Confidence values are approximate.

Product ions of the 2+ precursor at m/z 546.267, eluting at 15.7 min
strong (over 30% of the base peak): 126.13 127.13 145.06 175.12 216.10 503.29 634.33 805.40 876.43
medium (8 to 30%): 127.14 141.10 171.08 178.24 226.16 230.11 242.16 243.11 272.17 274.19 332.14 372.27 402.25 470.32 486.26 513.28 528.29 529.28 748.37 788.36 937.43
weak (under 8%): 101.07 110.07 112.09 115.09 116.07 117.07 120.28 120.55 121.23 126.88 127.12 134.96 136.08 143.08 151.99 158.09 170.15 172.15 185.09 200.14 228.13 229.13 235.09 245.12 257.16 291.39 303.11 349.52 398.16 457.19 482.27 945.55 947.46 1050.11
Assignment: SGAAGNMTQVR
Chance of being right: 99%
Modifications: none | Formula: C42H74N16O16S | Monoisotopic mass: 1090.5189 Da | Cleavages seen: 9 of 10 | Protein match: DNA-directed RNA polymerase subunit beta' (rpoC, A0AA45L329) | Taxon: Actinosynnema pretiosum | Residues the ladder does not order: S1-G2
Peak assignments:
175.12 → y1
274.19 → y2
402.25 → y3
503.29 → y4
634.33 → y5
748.37 → y6
805.40 → y7
876.43 → y8
145.06 → b2
216.10 → b3
158.09 → y1-NH3
257.16 → y2-NH3
486.26 → y4-NH3
788.36 → y7-NH3
117.07 → a2
115.09 → int. AA-CO
143.08 → int. AA
200.14 → int. QV-CO
228.13 → int. QV
230.11 → int. TQ
243.11 → int. AGN
303.11 → int. GNM
101.07 → immonium Q
112.09 → immonium R-NH3

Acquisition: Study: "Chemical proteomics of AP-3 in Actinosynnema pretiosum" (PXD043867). Sample source (organism): Actinosynnema pretiosum. Sample conditions: strain: ATCC 31280; material: mycelium cell lysate; genotype: wild type; extract: photoaffinity probe pull-down, streptavidin enrichment; tmt mix: dead-YNE control probe (126) and QG-YNE AP-3 probe (127). The protease used was trypsin. How were the spectra acquired? On Orbitrap Fusion Lumos, using HCD.